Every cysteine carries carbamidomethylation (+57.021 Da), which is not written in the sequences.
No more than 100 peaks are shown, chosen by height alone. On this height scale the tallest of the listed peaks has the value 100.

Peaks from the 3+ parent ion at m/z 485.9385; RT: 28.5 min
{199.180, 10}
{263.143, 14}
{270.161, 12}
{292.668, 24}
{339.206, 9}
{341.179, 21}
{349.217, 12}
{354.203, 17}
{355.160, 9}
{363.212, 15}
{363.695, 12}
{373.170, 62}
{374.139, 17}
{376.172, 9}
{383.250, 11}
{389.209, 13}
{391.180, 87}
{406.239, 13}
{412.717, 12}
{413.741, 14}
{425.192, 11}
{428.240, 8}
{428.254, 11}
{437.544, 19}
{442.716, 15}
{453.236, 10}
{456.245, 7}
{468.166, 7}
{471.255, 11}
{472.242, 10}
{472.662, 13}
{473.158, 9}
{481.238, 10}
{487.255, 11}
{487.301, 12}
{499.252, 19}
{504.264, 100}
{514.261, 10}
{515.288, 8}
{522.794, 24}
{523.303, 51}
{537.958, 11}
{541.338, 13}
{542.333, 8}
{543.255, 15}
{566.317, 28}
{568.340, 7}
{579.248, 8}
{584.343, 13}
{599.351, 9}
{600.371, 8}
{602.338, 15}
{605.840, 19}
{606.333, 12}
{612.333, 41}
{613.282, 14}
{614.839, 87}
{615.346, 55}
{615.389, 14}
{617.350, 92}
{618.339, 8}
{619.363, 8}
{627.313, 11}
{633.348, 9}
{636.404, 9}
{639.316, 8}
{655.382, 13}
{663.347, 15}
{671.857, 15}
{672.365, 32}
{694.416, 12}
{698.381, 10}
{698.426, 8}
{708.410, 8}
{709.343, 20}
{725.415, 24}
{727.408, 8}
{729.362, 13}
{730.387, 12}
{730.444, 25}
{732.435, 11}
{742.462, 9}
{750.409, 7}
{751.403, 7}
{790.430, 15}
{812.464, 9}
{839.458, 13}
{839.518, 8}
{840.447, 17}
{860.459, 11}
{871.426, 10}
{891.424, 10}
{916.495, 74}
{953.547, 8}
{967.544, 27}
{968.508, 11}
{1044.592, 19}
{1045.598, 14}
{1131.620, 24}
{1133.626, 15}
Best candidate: LNPSKDALIIEDK
Probability correct: 0.99
Other contenders: none close
Monoisotopic mass: 1454.7981 Da; Precursor error: -3.0 ppm; Cleavages seen: 9 of 12
Explained peaks: 504.264 [y4], 617.350 [y5], 391.180 [y3], 614.839 [y11++], 916.495 [y8], 373.170 [y3-H2O], 615.346 [y11++ 13C], 612.333 [internal PSKDAL], 566.317 [y10++], 730.444 [y6], 522.794 [y9++], 1131.620 [y10], 709.343 [b7-NH3], 499.252 [internal PSKDA], 1044.592 [y9], 605.840 [y11-H2O++], 671.857 [y12++], 663.347 [y12-NH3++], 1045.598 [y9 13C], 839.458 [b8], 363.695 [b7++], 606.333 [y11-NH3++]

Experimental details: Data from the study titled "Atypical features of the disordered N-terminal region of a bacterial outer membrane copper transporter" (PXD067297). Sample from Caulobacter vibrioides NA1000. Periplasmic/OM extraction with Zwittergent, FASP digestion with trypsin or trypsin/Glu-C, nanoElute C18 column, timsTOF Pro PASEF, Mascot search. Experimental condition: strain: NA1000; medium: PYE. Protease for the digest: trypsin. The measurements were made on timsTOF Pro.